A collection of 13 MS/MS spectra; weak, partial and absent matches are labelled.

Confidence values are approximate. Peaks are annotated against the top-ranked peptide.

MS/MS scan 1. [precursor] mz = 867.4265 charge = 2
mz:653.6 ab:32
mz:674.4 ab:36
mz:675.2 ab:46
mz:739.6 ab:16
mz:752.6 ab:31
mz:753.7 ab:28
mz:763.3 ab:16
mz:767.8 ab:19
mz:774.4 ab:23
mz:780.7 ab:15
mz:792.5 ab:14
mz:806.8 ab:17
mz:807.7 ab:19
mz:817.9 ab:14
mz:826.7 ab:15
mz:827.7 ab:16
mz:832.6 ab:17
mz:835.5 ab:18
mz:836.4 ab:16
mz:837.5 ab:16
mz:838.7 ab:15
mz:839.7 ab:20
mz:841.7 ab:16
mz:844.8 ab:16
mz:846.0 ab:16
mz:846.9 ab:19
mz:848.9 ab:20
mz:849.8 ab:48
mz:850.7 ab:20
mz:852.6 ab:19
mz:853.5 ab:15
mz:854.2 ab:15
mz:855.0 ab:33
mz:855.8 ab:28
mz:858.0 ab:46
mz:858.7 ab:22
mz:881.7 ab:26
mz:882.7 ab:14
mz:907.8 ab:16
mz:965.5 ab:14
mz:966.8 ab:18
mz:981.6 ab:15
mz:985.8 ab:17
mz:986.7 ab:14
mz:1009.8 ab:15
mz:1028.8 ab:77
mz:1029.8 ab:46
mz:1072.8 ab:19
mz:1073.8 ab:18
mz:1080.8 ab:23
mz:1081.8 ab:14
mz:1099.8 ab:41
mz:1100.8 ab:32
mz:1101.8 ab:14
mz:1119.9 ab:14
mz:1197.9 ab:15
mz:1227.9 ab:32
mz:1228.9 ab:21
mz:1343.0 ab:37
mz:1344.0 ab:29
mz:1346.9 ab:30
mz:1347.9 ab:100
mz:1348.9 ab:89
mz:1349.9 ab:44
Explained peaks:
653.6  y5
752.6  y6
881.7  y7
1028.8  y8
1099.8  y9
1227.9  y10
1343.0  y11
852.6  b8
981.6  b9
1080.8  b10
858.0  p-H2O 2+
882.7  y7 isotope
1029.8  y8 isotope
1100.8  y9 isotope
1228.9  y10 isotope
1344.0  y11 isotope
Proposed peptide: VGAYDQAFEVYETLK isolated at M+1 (confidence 98%)
Modified residues: none; Cleavages seen: 7 of 14

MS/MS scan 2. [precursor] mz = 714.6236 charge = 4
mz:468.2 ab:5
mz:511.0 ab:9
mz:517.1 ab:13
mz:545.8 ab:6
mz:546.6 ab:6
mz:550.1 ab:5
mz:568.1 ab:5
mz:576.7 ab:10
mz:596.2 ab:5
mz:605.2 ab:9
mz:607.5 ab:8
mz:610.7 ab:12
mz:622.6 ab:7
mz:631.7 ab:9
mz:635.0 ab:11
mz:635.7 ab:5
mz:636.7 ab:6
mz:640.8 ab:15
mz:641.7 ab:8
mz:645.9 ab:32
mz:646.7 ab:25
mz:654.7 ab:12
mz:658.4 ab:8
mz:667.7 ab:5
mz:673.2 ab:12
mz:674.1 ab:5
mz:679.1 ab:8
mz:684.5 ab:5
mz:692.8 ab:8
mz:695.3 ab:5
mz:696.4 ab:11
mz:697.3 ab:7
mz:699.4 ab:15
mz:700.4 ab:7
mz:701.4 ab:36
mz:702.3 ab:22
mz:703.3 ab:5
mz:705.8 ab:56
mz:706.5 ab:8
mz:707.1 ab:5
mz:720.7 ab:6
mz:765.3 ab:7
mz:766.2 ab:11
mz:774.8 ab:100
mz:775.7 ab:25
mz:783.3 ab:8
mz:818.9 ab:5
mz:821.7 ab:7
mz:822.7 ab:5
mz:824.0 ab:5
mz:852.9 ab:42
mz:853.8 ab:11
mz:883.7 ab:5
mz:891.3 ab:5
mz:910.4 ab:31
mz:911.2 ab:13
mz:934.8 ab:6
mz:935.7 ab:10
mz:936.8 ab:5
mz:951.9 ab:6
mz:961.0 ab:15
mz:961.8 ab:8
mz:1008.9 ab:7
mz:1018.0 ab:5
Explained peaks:
774.8  y13 2+
852.9  y15 2+
910.4  y16 2+
961.0  y17 2+
1018.0  y18 2+
935.7  b9
654.7  b13 2+
783.3  b15 2+
607.5  b6 or y16 3+
936.8  b9 isotope
Proposed peptide: IGSHVIITNTDGVQ[Deamidated]EAERPSEGIYIR (confidence 60%); else IGSHVIITN[Deamidated]TDGVQEAERPSEGIYIR (confidence 15%); else IGSHVIITNTDGVQEAERPSEGIYIR isolated at M+1 (confidence 15%)
The extra dalton could be deamidation or an isotope peak.

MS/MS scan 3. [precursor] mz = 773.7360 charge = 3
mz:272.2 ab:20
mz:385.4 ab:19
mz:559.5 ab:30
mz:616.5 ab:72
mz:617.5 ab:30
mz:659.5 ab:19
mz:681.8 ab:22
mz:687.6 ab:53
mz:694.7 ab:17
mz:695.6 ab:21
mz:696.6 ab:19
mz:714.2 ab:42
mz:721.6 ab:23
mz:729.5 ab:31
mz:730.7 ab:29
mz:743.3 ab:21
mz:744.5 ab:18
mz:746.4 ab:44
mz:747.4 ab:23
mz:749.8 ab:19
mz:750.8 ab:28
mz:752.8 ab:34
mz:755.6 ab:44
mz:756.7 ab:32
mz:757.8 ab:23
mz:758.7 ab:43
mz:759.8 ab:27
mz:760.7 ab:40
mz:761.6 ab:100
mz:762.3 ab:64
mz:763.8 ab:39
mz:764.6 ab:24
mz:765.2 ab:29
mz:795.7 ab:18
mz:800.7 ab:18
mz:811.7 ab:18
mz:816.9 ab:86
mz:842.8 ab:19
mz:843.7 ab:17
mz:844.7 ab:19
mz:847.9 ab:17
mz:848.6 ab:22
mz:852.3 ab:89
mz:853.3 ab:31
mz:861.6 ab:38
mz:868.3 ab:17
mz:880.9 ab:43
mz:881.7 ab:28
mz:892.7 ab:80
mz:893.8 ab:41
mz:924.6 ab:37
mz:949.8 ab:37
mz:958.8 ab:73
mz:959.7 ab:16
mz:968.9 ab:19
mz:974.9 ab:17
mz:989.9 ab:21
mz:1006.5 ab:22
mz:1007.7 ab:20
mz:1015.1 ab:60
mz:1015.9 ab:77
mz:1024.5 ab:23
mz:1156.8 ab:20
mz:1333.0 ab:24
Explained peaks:
272.2  y2
385.4  y3
559.5  y5
687.6  y7
800.7  y8
714.2  y13 2+
795.7  y14 2+
729.5  b7
892.7  b8
816.9  b14 2+
880.9  b16 2+
958.8  b18-H2O 2+
1015.1  b19-H2O 2+
616.5  y6 or b6
852.3  y15 2+ or b15 2+
893.8  b8 isotope
Proposed peptide: LVGSMQLYPVEDWLAGSSLPR isolated at M+1 (confidence 90%); else LVGSMQ[Deamidated]LYPVEDWLAGSSLPR (confidence 10%)
The extra dalton could be deamidation or an isotope peak.
Modified residues: none; Cleavages seen: 7 of 20

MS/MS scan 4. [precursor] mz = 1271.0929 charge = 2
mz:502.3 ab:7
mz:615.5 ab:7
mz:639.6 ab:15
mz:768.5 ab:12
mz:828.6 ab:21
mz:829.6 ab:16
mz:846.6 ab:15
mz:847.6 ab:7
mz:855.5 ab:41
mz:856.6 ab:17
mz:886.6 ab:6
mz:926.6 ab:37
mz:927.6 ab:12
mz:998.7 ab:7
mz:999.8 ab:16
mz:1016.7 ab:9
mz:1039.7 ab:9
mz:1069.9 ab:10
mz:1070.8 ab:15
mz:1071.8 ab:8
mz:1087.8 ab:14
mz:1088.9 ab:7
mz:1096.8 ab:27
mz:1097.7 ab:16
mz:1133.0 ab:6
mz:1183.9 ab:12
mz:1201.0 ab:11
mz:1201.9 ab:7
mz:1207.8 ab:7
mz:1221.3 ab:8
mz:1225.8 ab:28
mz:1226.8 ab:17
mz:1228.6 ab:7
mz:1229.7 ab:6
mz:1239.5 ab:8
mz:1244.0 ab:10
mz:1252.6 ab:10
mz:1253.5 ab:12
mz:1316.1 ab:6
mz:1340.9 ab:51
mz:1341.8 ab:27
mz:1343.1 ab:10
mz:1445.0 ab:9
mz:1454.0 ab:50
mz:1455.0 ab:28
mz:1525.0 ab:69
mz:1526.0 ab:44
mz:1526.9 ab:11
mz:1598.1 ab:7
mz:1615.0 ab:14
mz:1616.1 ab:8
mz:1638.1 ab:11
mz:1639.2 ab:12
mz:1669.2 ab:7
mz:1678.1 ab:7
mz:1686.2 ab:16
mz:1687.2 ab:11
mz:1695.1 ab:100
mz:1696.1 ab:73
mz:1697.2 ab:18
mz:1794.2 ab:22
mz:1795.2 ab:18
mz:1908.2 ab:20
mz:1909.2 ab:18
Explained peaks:
639.6  y5
768.5  y6
855.5  y7
926.6  y8
1039.7  y9
1096.8  y10
1225.8  y11
1340.9  y12
1454.0  y13
1525.0  y14
1638.1  y15
1695.1  y16
1794.2  y17
1908.2  y18
1133.0  y21 2+
846.6  b7
1016.7  b9
1087.8  b10
1201.0  b11
1316.1  b12
1445.0  b13
1615.0  b15
1686.2  b16
1207.8  y11-H2O
1678.1  y16-NH3
615.5  b5-H2O
828.6  b7-H2O
886.6  b8-NH3
998.7  b9-H2O
999.8  b9-NH3
1069.9  b10-H2O
1070.8  b10-NH3
1183.9  b11-NH3
1598.1  b15-NH3
1669.2  b16-NH3
847.6  b7 isotope
856.6  y7 isotope
927.6  y8 isotope
1071.8  b10-NH3 isotope
1088.9  b10 isotope
1097.7  y10 isotope
1201.9  b11 isotope
1226.8  y11 isotope
1341.8  y12 isotope
1455.0  y13 isotope
1526.0  y14 isotope
1616.1  b15 isotope
1639.2  y15 isotope
1687.2  b16 isotope
1696.1  y16 isotope
1795.2  y17 isotope
1909.2  y18 isotope
Proposed peptide: EFQDLNVGLALDEGLASEGDEYR isolated at M+1 (confidence 99%)
Modified residues: none; Cleavages seen: 15 of 22

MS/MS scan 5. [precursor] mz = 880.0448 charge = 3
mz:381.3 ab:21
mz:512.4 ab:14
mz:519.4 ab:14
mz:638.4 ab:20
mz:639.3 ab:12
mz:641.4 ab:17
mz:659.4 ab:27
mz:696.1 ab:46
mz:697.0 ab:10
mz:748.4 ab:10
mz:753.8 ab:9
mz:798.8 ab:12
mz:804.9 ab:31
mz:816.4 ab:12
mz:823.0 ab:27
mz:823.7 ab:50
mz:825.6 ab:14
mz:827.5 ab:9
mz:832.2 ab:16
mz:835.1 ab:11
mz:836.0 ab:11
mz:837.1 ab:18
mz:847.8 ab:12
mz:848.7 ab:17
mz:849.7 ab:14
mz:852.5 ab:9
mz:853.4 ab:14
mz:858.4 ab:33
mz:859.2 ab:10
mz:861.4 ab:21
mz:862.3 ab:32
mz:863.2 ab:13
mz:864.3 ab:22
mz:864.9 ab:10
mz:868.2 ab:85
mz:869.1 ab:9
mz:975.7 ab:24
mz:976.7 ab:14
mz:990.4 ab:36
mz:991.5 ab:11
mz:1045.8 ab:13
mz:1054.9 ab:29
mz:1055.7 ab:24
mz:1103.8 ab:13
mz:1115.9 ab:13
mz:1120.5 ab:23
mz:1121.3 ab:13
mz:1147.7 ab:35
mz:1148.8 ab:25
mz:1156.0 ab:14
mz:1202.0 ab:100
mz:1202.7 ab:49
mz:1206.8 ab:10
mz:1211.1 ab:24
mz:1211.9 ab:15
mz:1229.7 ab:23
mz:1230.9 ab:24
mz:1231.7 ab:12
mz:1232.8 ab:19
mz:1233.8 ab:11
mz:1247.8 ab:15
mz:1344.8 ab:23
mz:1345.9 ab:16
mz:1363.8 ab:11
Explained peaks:
519.4  y5
975.7  y9
1147.7  y11
638.4  y12 2+
696.1  y13 2+
753.8  y14 2+
990.4  y18 2+
1054.9  y19 2+
1120.5  y20 2+
837.1  y23 3+
659.4  b6
1247.8  b11
832.2  b15 2+
512.4  b5-H2O
641.4  b6-H2O
1229.7  b11-H2O
976.7  y9 isotope
1148.8  y11 isotope
Proposed peptide: EPTAMETDKEDDKGDVPMEEGDAK isolated at M+1 (confidence 80%); else anything else (confidence 20%)

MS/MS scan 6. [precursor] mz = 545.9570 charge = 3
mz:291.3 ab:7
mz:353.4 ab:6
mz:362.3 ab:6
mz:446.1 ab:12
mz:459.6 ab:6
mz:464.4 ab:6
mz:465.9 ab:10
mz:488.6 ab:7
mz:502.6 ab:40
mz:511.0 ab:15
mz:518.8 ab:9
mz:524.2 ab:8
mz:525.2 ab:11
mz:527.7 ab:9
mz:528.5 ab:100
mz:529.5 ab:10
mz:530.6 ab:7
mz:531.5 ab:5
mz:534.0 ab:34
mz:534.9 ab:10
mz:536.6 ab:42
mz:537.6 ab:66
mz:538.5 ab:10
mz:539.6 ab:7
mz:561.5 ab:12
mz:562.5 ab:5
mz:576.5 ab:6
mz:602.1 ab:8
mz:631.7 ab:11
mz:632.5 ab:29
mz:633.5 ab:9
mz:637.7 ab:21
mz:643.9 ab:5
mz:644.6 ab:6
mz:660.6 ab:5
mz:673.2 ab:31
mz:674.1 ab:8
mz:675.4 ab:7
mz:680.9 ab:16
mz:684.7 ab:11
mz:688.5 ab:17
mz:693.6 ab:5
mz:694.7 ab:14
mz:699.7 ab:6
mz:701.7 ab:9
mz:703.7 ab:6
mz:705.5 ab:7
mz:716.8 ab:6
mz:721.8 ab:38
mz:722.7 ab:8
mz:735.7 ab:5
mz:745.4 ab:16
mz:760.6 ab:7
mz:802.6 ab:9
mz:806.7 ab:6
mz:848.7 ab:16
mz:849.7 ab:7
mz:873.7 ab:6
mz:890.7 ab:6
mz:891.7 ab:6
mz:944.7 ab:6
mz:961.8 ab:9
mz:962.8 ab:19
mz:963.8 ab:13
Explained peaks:
291.3  y3
362.3  y4
561.5  y6
632.5  y7
802.6  y9
465.9  y10 2+
576.5  b5
705.5  b6
890.7  b8
446.1  b8 2+
502.6  b9 2+
537.6  b10 2+
602.1  b11 2+
637.7  b12 2+
673.2  b13 2+
701.7  b14 2+
562.5  y6 isotope
633.5  y7 isotope
Proposed peptide: HVPEIEQGLAQAAGSK isolated at M+1 (confidence 99%)
Modified residues: none; Cleavages seen: 10 of 15

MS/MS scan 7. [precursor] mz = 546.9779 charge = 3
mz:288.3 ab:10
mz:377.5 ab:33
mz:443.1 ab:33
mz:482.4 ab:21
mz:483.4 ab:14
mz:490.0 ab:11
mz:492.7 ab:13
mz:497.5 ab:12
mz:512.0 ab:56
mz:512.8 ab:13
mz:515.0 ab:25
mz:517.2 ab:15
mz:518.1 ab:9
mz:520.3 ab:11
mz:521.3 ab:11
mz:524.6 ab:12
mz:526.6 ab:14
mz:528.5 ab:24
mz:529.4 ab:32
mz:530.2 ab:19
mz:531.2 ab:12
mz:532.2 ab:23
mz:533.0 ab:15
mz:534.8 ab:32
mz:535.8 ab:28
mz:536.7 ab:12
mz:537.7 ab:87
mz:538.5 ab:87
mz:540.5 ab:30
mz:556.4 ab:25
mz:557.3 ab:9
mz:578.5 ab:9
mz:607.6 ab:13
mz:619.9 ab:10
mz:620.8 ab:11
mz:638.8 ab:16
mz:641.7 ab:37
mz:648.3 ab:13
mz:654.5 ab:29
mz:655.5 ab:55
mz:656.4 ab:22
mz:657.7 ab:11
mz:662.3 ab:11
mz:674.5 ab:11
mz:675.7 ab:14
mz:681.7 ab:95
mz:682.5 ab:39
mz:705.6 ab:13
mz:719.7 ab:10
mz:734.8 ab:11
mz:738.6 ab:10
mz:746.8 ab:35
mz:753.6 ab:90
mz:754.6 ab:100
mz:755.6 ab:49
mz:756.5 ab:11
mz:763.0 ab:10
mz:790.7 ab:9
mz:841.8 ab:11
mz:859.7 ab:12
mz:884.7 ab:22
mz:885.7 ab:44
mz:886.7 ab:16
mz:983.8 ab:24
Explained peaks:
753.6  y7
377.5  y7 2+
884.7  y8
443.1  y8 2+
983.8  y9
492.7  y9 2+
556.4  b5
754.6  b7
885.7  b8
746.8  b14 2+
528.5  a5
655.5  b6 or y12 2+
557.3  b5 isotope
755.6  b7 isotope
886.7  b8 isotope
Proposed peptide: RGDNLVVMPNKAPVK isolated at M+1 (confidence 99%)
Modified residues: none; Cleavages seen: 5 of 14

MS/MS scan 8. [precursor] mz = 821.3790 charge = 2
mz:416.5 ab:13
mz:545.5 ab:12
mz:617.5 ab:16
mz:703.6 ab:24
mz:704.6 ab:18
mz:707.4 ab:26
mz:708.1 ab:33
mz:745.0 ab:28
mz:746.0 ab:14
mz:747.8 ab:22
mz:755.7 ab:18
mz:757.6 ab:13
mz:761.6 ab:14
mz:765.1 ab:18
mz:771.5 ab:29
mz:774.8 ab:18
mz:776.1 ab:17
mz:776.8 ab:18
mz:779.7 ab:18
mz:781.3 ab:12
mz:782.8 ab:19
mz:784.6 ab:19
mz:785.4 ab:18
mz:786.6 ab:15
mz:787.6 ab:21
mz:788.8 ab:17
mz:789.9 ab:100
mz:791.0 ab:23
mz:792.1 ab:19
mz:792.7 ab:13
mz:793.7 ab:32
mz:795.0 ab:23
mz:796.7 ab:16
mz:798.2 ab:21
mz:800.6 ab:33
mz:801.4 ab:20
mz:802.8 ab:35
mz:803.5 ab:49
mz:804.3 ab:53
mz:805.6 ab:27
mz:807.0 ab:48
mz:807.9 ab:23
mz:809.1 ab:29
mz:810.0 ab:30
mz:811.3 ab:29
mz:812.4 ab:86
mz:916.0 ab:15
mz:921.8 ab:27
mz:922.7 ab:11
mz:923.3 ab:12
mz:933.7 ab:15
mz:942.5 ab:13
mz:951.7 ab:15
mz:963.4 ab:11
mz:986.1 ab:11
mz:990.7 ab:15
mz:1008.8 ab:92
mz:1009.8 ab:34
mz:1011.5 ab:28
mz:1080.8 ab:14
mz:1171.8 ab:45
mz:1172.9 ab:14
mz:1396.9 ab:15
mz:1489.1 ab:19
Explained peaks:
416.5  y4
545.5  y5
703.6  y7
921.8  y8
1008.8  y9
1171.8  y10
765.1  y14 2+
1396.9  b13
990.7  y9-H2O
617.5  b6-NH3
812.4  p-H2O 2+
922.7  y8 isotope
1009.8  y9 isotope
1172.9  y10 isotope
Proposed peptide: LDAGNYSW[Dioxidation]GTEAVAR (confidence 90%)
Modified residues: dioxidation on W8; Cleavages seen: 8 of 14

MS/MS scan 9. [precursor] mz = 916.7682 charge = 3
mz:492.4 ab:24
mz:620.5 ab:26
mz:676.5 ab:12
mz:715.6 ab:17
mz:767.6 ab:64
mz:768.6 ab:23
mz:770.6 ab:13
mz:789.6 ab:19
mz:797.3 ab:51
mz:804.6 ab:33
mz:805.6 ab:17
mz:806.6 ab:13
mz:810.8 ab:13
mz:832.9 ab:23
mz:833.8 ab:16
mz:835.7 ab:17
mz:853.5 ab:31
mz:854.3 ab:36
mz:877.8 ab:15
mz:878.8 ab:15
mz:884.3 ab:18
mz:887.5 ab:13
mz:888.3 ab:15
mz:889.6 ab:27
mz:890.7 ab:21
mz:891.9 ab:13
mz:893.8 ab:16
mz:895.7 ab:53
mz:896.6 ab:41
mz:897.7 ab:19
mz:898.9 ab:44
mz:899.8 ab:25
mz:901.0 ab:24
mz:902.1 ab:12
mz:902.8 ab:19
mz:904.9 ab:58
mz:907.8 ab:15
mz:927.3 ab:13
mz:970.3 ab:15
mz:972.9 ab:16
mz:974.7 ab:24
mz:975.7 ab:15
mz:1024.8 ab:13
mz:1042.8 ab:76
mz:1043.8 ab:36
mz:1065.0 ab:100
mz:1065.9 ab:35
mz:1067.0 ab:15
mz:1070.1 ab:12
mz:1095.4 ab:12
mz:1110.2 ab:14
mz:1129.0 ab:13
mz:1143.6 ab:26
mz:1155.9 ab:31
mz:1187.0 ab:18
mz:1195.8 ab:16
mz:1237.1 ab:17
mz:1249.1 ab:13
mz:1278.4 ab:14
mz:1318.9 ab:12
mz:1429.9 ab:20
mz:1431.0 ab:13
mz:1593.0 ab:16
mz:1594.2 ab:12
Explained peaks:
492.4  y4
620.5  y5
767.6  y6
895.7  y7
1042.8  y8
1155.9  y9
1318.9  y10
887.5  y14 2+
972.9  y16 2+
804.6  b8
974.7  b10
1429.9  b14
715.6  b14 2+
1593.0  b15
797.3  b15 2+
853.5  b16 2+
927.3  b17 2+
1065.0  b19 2+
1129.0  b20 2+
1024.8  y8-H2O
1278.4  b23-H2O 2+
768.6  y6 isotope
805.6  b8 isotope
975.7  b10 isotope
1043.8  y8 isotope
1431.0  b14 isotope
1594.2  b15 isotope
Proposed peptide: FPGM[Oxidation]GAQVLGPNDEYLFQFQDTTR isolated at M+1 (confidence 50%); else FPGM[Oxidation]GAQVLGPN[Deamidated]DEYLFQFQDTTR (confidence 35%); else FPGM[Oxidation]GAQ[Deamidated]VLGPNDEYLFQFQDTTR (confidence 5%)
The extra dalton could be deamidation or an isotope peak.

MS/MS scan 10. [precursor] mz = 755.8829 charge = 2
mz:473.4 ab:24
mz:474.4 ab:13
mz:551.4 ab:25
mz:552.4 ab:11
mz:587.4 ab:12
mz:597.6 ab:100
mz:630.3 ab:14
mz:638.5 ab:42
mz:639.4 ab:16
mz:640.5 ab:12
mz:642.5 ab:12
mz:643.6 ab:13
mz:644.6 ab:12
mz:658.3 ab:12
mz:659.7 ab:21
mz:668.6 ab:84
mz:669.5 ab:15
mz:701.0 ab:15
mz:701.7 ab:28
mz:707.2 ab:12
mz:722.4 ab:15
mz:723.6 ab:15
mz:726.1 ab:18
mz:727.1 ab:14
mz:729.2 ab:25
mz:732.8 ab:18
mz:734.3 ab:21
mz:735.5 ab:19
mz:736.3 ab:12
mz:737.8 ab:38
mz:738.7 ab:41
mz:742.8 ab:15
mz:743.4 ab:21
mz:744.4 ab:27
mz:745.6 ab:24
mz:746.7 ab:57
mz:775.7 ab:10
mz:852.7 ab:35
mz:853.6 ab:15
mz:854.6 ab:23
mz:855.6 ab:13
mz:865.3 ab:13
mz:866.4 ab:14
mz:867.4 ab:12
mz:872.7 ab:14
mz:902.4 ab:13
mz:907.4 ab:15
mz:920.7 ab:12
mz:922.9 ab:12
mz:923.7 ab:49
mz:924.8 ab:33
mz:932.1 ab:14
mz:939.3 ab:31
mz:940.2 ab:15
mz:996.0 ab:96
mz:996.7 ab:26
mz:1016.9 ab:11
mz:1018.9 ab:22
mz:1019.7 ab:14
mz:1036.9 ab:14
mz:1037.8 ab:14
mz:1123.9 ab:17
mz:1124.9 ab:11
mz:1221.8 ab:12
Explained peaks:
551.4  y5
638.5  y6
852.7  y8
923.7  y9
1036.9  y10
1123.9  y11
668.6  y13 2+
587.4  b6
658.3  b7
872.7  b9
1221.8  y12-NH3
854.6  b9-H2O
746.7  p-H2O 2+
552.4  y5 isotope
639.4  y6 isotope
853.6  y8 isotope
855.6  b9-H2O isotope
924.8  y9 isotope
1124.9  y11 isotope
Proposed peptide: SSPDSIATLSSAFAR isolated at M+1 (confidence 99%)
Modified residues: none; Cleavages seen: 7 of 14

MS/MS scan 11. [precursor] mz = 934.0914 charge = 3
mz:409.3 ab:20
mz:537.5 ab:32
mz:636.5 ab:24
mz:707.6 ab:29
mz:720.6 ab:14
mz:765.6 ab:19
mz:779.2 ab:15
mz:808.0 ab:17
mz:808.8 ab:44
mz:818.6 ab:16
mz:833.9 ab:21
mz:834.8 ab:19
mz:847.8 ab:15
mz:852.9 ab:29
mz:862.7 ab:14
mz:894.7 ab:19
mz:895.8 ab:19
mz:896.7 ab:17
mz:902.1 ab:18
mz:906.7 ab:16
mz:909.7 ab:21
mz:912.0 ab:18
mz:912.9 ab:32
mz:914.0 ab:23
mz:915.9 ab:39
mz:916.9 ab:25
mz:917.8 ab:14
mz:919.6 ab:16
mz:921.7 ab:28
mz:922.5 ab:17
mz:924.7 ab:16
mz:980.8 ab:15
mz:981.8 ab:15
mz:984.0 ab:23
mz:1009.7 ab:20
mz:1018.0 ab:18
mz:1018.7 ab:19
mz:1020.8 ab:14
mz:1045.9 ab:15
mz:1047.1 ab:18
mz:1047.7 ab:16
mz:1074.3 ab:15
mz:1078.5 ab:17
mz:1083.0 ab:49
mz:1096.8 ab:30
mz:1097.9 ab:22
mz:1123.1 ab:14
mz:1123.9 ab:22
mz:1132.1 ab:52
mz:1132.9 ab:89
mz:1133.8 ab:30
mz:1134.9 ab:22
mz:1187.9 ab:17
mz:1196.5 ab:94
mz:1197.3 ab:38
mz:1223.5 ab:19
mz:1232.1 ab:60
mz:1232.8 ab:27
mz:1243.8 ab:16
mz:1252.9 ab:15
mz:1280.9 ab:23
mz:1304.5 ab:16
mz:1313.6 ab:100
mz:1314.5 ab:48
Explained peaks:
537.5  y4
636.5  y5
765.6  y6
894.7  y7
1009.7  y8
1096.8  y9
1243.8  y10
1047.1  y17 2+
707.6  b7
919.6  b9
1020.8  b10
1280.9  b12
779.2  b14 2+
852.9  b15 2+
1132.1  b20 2+
409.3  y3 or b4
1196.5  y20 2+ or b21 2+
1097.9  y9 isotope
Proposed peptide: DGHVIGQPDTIFFEM[Oxidation]SDEEVQAYR isolated at M+1 (confidence 95%)
Modified residues: oxidation on M15; Cleavages seen: 11 of 23

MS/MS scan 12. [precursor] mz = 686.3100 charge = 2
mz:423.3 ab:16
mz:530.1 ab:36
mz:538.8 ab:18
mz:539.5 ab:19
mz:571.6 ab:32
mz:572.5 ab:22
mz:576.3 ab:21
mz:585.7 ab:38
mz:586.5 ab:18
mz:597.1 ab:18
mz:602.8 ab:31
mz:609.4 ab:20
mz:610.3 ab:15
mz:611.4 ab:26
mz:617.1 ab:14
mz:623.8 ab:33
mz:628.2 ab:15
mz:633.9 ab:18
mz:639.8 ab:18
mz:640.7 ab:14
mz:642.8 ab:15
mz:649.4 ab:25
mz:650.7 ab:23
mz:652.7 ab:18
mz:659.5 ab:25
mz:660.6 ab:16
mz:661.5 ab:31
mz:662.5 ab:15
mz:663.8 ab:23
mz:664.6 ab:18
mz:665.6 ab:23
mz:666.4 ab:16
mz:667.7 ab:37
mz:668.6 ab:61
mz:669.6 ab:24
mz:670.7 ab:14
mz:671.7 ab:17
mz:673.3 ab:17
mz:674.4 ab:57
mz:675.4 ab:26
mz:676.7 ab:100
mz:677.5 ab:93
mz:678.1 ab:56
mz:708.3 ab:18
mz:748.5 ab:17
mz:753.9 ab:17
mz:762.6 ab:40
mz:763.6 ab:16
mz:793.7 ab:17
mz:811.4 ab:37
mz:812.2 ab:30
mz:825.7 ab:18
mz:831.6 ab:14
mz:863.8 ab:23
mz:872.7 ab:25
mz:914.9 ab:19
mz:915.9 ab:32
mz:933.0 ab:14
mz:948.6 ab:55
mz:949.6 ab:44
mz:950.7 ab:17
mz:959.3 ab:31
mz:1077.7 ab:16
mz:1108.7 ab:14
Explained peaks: no ion series assigned
Proposed peptide: unassigned

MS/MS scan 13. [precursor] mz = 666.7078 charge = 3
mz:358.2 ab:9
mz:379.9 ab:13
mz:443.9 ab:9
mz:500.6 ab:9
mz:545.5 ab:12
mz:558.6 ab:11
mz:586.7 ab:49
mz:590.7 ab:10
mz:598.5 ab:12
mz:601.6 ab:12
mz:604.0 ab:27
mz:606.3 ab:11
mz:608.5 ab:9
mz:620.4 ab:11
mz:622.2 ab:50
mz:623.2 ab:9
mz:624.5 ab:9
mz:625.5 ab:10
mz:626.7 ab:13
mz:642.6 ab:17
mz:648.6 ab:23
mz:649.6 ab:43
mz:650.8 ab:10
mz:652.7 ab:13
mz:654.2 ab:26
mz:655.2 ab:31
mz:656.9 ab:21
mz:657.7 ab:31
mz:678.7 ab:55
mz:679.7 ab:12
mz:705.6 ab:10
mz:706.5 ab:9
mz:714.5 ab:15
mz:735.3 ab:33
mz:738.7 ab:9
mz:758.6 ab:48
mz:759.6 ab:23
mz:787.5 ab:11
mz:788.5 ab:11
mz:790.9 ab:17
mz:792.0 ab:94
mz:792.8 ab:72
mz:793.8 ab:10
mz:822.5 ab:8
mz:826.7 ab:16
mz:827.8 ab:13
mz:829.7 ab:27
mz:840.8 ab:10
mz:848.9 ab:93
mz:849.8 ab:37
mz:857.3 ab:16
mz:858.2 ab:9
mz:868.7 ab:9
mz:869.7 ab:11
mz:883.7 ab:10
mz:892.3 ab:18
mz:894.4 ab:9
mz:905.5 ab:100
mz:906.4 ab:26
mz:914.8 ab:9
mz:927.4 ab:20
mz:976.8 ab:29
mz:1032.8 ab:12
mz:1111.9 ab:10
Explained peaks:
758.6  y7
379.9  y7 2+
443.9  y8 2+
500.6  y9 2+
586.7  y11 2+
622.2  y12 2+
678.7  y13 2+
735.3  y14 2+
792.0  y15 2+
848.9  y16 2+
905.5  y17 2+
642.6  b6
883.7  b9
620.4  b12 2+
759.6  y7 isotope
Proposed peptide: STLLNLLAGDLKPTQGEAR isolated at M+1 (confidence 95%)
Modified residues: none; Cleavages seen: 11 of 18

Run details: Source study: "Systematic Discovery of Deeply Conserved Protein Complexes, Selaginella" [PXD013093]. Sample organism: Selaginella moellendorffii. Proteins were subjected to digestion with trypsin. Acquired on Orbitrap Fusion Lumos. Fragment masses are of low resolution, good to about 0.5 m/z.